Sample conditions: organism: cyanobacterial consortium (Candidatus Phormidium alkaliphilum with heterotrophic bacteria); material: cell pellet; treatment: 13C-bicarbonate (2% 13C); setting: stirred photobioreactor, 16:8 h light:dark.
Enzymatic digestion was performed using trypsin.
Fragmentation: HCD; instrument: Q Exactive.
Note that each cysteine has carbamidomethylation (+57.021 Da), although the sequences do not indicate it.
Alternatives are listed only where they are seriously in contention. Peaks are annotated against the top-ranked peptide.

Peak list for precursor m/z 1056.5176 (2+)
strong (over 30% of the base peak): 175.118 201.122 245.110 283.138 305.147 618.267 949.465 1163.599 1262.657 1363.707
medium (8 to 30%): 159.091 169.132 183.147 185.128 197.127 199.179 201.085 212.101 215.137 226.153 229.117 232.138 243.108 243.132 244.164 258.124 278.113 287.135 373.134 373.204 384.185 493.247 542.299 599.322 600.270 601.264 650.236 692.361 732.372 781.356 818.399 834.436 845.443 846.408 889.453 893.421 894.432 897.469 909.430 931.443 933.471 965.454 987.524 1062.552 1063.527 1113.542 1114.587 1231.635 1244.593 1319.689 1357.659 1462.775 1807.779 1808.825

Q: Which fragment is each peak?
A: y1 +R at 175.118, y2 +G at 232.138, y4 +NF at 493.247, y7 +DIL at 834.436, y8 +D at 949.465, y9 +L at 1062.552, y10 +T at 1163.599, y11 +V at 1262.657, y12 +T at 1363.707, y13 +V at 1462.775, b2 +YN at 278.113, b5 +QDE at 650.236, y16-NH3++ at 909.430, int. QDE at 373.134

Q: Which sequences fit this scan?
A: YNQDEVTVTLDDILNFGR (confident, 99%)

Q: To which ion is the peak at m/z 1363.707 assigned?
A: Peak at m/z 1363.707, assigned y12: the last 12 residues (TVTLDDILNFGR), charge 1+.

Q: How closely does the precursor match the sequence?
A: The calculated m/z comes out at 1056.5158, for an error of +1.7 ppm.

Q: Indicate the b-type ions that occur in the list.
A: b2 and b5.

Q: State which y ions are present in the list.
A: y1, y2, y4, y7, y8, y9, y10, y11, y12 and y13.